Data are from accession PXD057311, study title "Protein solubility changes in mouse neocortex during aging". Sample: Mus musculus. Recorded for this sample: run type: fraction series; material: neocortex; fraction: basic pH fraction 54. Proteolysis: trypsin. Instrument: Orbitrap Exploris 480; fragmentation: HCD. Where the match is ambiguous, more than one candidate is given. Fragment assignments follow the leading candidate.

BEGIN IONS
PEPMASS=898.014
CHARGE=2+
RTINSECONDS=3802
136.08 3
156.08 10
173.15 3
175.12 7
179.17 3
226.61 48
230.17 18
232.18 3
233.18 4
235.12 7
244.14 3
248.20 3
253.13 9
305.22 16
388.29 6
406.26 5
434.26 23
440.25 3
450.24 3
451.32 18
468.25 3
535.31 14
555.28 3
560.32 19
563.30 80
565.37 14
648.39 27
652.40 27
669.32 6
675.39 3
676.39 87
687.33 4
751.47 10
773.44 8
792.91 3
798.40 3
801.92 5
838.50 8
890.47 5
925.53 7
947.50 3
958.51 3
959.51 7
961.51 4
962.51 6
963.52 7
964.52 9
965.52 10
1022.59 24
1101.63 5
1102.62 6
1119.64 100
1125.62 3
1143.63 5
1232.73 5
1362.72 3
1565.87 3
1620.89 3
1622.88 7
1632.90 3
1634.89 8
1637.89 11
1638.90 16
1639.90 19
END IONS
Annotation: 305.22 is tag ion | 406.26 is a1+ | 434.26 is b1+ | 451.32 is y1+ | 468.25 is internal PPSSV | 535.31 is a2+ | 555.28 is internal PPSSVS | 560.32 is y8++ | 563.30 is b2+ | 565.37 is y2+ | 648.39 is a3+ | 652.40 is y3+ | 676.39 is b3+ | 751.47 is y4+ | 773.44 is b4+ | 838.50 is y5+ | 925.53 is y6+ | 1022.59 is y7+ | 1101.63 is y8-H2O+ | 1102.62 is y8-NH3+ | 1119.64 is y8+ | 1125.62 is b8-H2O+ | 1143.63 is b8+ | 1232.73 is y9+
Match: [TMTpro]-EELPPSSVSNK[TMTpro]
Certainty: very strong, 99%
Modified residues: a TMTpro tag on the N-terminus and a TMTpro tag on K11 | Formula: C66[13C]14H133N15[15N]4O26 | Theoretical neutral mass: 1794.0020 Da | Intensity explained: 65% | Backbone bonds with an ion: 10 of 10 | Protein's organism: Mus musculus | Order not shown by the fragments: none